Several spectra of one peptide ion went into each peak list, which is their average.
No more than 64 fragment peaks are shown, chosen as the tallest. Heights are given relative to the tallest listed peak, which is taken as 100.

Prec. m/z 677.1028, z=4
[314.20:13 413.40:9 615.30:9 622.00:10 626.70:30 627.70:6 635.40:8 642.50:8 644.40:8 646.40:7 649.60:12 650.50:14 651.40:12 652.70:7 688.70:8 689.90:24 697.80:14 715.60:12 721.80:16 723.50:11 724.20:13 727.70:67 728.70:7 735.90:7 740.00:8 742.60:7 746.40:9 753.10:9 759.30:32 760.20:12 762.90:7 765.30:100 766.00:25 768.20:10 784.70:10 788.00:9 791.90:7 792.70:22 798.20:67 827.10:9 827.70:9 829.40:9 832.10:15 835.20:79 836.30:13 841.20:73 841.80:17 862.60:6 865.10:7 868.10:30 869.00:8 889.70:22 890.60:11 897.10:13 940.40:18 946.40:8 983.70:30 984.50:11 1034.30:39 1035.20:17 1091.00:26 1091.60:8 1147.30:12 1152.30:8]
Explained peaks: 615.30 is y5, 946.40 is y8, 642.50 is y11++, 724.20 is y12++, 832.10 is y14++, 889.70 is y15++, 940.40 is y16++, 983.70 is y17++, 1034.30 is y18++, 689.90 is y18+++, 1091.00 is y19++, 727.70 is y19+++, 1147.30 is y20++, 765.30 is y20+++, 798.20 is y21+++, 841.20 is y22+++, 314.20 is b3, 413.40 is b4, 746.40 is b14-H2O++
What it could be:
- NAQVILTSTDSEYSHLAFINTPRK (confidence 0.99)
Explained intensity: 48%
Organism: Schizosaccharomyces pombe
Order taken from the database: N1-A2, S11-E12, S14-L16, A17-I19, N20-K24

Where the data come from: The sample derives from Schizosaccharomyces pombe. The data were collected using CID fragmentation. Expect fragment mass errors of up to 0.5 m/z.